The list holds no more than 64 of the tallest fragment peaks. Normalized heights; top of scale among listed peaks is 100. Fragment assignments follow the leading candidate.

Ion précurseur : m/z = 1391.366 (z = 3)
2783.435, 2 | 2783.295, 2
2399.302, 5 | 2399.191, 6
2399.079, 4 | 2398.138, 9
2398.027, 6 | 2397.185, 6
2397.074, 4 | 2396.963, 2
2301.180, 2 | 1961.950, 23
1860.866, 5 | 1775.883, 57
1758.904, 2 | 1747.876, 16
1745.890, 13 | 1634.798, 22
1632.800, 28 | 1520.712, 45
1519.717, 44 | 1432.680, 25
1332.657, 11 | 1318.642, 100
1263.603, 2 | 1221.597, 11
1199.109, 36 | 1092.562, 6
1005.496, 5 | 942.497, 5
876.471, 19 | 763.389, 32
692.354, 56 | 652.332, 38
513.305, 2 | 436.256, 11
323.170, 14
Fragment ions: 692.354 = y5 | 763.389 = y6 | 876.471 = y7 | 1005.496 = y8 | 1092.562 = y9 | 1221.597 = y10 | 1318.642 = y11 | 1432.680 = y12 | 1519.717 = y13 | 1632.800 = y14 | 1745.890 = y15 | 1961.950 = y17 | 2397.185 = y21 | 1199.109 = y21++ | 513.305 = b5 | 942.497 = b9 | 1332.657 = b12 | 1775.883 = b16 | 1747.876 = a16 | 323.170 = internal-PPQ | 436.256 = internal-PPQI | 652.332 = internal-PPQITD | 1520.712 = y13 M+1
Best hit: VITQAGEKDFQDLKSDPPQITDILSNPESEIAPSWFR [0.90]
Mods: none | Molecular formula: C186H287N47O62 | Calculated mass: 4171.0750 Da | Matched intensity: 89% | Bond coverage: 16 of 36 | Stretches of unproven order: V1-A5, G6-D9, F10-D12, L13-D16, P17-I20, T21-D22, P33-R37

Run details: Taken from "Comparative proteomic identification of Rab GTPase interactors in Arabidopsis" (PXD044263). Derived from Arabidopsis thaliana. Recorded for this sample: strain: Col-0; material: roots; treatment: naphthyl acetic acid; dose: 5 µM; time: 3 days after treatment (17 days growth); medium: 0.3x Murashige and Skoog, 1% sucrose, liquid; extract: anti-GFP co-immunoprecipitation of crosslinked microsomes. The sample was digested using trypsin. The mass spectrometer was Q Exactive.